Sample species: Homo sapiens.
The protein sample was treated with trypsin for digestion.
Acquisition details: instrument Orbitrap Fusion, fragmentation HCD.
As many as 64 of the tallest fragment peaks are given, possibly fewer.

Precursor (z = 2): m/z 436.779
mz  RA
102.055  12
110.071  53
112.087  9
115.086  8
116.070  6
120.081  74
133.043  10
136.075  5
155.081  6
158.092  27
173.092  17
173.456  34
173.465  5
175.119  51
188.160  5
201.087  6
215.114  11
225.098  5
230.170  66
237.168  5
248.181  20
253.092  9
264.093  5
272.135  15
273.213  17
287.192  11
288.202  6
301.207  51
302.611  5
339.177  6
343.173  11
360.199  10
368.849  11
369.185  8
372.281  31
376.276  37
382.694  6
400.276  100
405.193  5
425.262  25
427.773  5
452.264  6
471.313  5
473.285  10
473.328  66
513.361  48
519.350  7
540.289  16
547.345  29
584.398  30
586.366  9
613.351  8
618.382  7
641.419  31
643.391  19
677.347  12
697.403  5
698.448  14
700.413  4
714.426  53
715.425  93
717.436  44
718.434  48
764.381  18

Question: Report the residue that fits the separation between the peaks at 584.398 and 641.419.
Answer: The spacing of 57.021 matches glycine (G), whose residue mass is 57.021.

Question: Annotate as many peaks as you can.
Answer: 175.119 -> y_1+, 360.199 -> y_4+, 473.285 -> y_5+, 586.366 -> y_6+, 287.192 -> b_1+, 400.276 -> b_2+, 513.361 -> b_3+, 584.398 -> b_4+, 641.419 -> b_5+, 158.092 -> y_1-NH3+, 215.114 -> y_2-NH3+, 272.135 -> y_3-NH3+, 343.173 -> y_4-NH3+, 372.281 -> a_2+, 427.773 -> precursor-H2O++, 112.087 -> imm(R-NH3), 230.170 -> tag ion

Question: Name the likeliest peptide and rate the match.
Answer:
  (tmt)-GLLAGGR, confident

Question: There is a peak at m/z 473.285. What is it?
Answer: m/z 473.285 is labelled y_5+, which refers to the last 5 residues (LAGGR), charge 1+.

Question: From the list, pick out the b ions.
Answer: b1, b2, b3, b4 and b5.

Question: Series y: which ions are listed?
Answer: y1, y4, y5 and y6.